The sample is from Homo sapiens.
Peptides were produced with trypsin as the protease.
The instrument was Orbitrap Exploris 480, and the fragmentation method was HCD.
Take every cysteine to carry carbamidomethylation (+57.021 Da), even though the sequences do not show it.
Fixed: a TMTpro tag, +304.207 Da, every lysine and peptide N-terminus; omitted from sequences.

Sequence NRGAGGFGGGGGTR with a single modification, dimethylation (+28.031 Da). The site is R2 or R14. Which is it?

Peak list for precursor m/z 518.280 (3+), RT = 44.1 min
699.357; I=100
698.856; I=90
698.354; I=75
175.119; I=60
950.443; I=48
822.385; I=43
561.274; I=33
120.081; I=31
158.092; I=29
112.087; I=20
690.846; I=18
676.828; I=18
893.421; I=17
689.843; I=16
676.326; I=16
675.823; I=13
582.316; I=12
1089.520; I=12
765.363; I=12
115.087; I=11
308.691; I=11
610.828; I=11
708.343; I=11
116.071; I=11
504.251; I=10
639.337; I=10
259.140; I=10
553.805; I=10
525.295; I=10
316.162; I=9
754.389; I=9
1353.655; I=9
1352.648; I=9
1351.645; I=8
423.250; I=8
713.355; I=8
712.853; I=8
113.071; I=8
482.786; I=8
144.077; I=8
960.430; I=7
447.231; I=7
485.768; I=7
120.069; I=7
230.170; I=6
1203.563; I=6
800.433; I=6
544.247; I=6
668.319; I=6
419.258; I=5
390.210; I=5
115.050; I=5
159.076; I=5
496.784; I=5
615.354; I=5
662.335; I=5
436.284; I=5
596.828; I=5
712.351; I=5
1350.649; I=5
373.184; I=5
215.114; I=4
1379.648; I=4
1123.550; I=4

The ion evidence from y1 at 175.119, y10 at 822.385 and y12 at 950.443 matches a modified R2 and not a modification on R14. The modification sits at R2, so the peptide is NR[+28.0313]GAGGFGGGGGTR.

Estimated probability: 90%
Annotation: y1 = 175.119, y4 = 390.210, y5 = 447.231, y6 = 504.251, y7 = 561.274, y8 = 708.343, y9 = 765.363, y10 = 822.385, y11 = 893.421, y12 = 950.443, b1 = 419.258, b6++ = 423.250, b7++ = 496.784, b8++ = 525.295, b9++ = 553.805, b10++ = 582.316, b11++ = 610.828, b12++ = 639.337, y1-NH3 = 158.092, y2-NH3 = 259.140, y3-NH3 = 316.162, y4-NH3 = 373.184, y5-H2O++ = 215.114, y7-NH3 = 544.247, int GG = 115.050, int GT = 159.076, Imm-R-NH3 = 112.087, Imm-F = 120.081